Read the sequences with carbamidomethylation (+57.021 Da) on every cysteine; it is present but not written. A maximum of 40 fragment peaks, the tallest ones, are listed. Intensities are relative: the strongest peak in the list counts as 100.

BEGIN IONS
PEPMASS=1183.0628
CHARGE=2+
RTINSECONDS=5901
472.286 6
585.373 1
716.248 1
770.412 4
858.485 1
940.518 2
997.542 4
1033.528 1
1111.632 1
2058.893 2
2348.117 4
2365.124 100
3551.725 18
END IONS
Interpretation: WNDASCDTPLSFICLISIPR [uncertain]
Precursor neutral mass: 2364.111 Da
Matched peaks:
ion	m/z
precursor	2365.124
y4	472.286
y7	858.485
y5	585.373
b6-H2O	716.248

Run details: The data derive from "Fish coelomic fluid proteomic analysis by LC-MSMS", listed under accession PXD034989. Protease used: trypsin. MS/MS acquired on timsTOF Pro.